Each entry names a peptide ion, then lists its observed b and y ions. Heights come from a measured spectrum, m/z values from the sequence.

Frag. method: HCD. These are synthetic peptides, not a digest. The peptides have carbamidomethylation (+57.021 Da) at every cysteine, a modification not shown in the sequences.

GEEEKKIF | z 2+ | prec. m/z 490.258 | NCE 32
166.086  100.0 = y1
187.071  91.0 = b2
279.170  17.0 = y2
316.114  20.0 = b3
397.226  15.0 = y6++
407.265  23.0 = y3
407.719  18.0 = b7++
445.157  17.0 = b4
461.748  11.0 = y7++
535.360  24.0 = y4
573.251  5.0 = b5
664.403  17.0 = y5
701.346  53.0 = b6
793.445  27.0 = y6
814.430  38.0 = b7

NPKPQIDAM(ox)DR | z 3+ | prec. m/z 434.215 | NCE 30
175.119  24.0 = y1
212.103  4.0 = b2
219.094  1.0 = y3++
254.613  12.0 = y4++
283.158  2.0 = b5++
290.146  18.0 = y2
312.126  4.0 = y5++
340.198  11.0 = b3
368.668  2.0 = y6++
437.181  29.0 = y3
437.251  2.0 = b4
481.224  44.0 = y8++
508.218  62.0 = y4
545.271  14.0 = y9++
565.309  33.0 = b5
593.798  10.0 = y10++
623.245  100.0 = y5
678.393  2.0 = b6
736.329  21.0 = y6
793.420  1.0 = b7
864.388  4.0 = y7
961.441  20.0 = y8

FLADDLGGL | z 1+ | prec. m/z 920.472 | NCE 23
189.123  1.0 = y2
246.145  6.0 = y3
261.160  12.0 = b2
332.197  7.0 = b3
359.229  8.0 = y4
447.224  19.0 = b4
474.256  11.0 = y5
562.251  68.0 = b5
589.283  21.0 = y6
660.320  44.0 = y7
675.335  100.0 = b6
732.356  54.0 = b7
773.404  3.0 = y8
789.378  47.0 = b8

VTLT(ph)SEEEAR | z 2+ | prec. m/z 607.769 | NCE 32
175.119  15.0 = y1
201.123  69.0 = b2
246.156  32.0 = y2
375.199  14.0 = y3
504.241  36.0 = y4
507.711  6.0 = y8++
558.234  8.0 = y9++
633.284  51.0 = y5
720.316  100.0 = y6
901.330  22.0 = y7
1014.414  16.0 = y8
1115.462  10.0 = y9

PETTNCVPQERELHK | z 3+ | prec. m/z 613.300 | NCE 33
147.113  29.8 = y1
227.103  64.9 = b2
284.172  18.1 = y2
328.150  17.0 = b3
397.256  5.3 = y3
429.198  5.3 = b4
518.780  37.2 = y8++
543.241  8.5 = b5
568.315  6.4 = y9++
648.330  10.6 = y10++
682.399  7.4 = y5
703.272  9.6 = b6
705.351  19.2 = y11++
721.322  5.3 = b12++
755.875  30.9 = y12++
777.865  5.3 = b13++
802.340  4.3 = b7
806.399  75.5 = y13++
811.442  4.3 = y6
846.394  10.6 = b14++
870.920  37.2 = y14++
1036.553  100.0 = y8
1135.622  6.4 = y9

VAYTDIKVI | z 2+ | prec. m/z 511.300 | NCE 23
132.102  15.0 = y1
171.113  62.0 = b2
231.170  11.0 = y2
334.176  15.0 = b3
359.265  11.0 = y3
396.219  4.0 = b7++
426.247  56.0 = y7++
435.224  6.0 = b4
445.753  7.0 = b8++
461.766  3.0 = y8++
472.349  11.0 = y4
550.251  6.0 = b5
587.376  24.0 = y5
663.335  9.0 = b6
688.424  49.0 = y6
791.430  13.0 = b7
851.487  100.0 = y7
890.498  21.0 = b8
922.524  32.0 = y8

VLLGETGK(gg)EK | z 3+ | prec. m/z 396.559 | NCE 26
147.113  8.0 = y1
213.160  89.0 = b2
259.650  4.0 = y3++
276.155  14.0 = y2
288.161  3.0 = y4++
326.244  5.0 = b3
338.685  16.0 = y5++
383.265  5.0 = b4
403.206  11.0 = y6++
431.717  18.0 = y7++
488.259  76.0 = y8++
512.308  4.0 = b5
518.293  22.0 = y3
544.801  10.0 = y9++
575.315  61.0 = y4
676.362  68.0 = y5
805.405  34.0 = y6
862.427  100.0 = y7
975.511  5.0 = y8

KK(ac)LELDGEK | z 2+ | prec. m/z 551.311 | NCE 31
147.113  61.0 = y1
276.155  6.0 = y2
299.208  25.0 = b2
333.177  69.0 = y3
412.292  9.0 = b3
448.204  16.0 = y4
487.264  10.0 = y8++
541.334  8.0 = b4
561.288  27.0 = y5
654.419  7.0 = b5
690.330  35.0 = y6
769.445  33.0 = b6
803.415  96.0 = y7
826.467  9.0 = b7
955.509  32.0 = b8
973.520  100.0 = y8

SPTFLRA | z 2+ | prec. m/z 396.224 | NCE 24
185.092  32.0 = b2
246.156  3.0 = y2
253.658  5.0 = y4++
286.140  5.0 = b3
304.182  9.0 = y5++
351.700  7.0 = b6++
352.708  100.0 = y6++
359.240  30.0 = y3
433.208  2.0 = b4
506.309  50.0 = y4
607.356  98.0 = y5
704.409  10.0 = y6